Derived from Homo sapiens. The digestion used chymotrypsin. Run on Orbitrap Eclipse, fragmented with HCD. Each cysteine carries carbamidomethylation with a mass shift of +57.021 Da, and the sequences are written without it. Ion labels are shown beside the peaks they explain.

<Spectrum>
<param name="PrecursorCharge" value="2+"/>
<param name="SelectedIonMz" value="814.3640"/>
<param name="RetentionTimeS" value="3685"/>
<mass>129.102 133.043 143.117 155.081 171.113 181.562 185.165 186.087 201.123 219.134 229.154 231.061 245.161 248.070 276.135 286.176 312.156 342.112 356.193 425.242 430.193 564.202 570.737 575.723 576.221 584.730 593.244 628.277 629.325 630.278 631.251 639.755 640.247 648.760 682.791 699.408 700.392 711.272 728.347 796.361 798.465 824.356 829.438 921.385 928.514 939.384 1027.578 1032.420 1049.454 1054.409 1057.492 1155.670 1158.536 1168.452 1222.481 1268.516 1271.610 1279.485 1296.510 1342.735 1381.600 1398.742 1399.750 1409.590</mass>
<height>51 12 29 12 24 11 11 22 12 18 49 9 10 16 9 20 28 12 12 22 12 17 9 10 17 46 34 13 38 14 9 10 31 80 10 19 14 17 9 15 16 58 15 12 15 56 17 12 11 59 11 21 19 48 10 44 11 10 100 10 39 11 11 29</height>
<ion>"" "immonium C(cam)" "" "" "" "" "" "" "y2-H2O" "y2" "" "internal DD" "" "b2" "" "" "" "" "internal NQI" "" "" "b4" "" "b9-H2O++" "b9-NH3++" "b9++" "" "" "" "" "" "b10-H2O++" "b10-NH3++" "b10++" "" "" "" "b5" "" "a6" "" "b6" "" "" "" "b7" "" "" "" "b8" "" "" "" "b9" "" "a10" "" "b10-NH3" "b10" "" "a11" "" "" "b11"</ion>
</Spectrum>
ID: SCCRFLDDNQIVT (almost certain, 99%)
Monoisotopic mass: 1626.7130 Da; Mass error: +0.3 ppm; Cleavages seen: 9 of 12; Protein's organism: Homo sapiens; Termini: one end was not made by the enzyme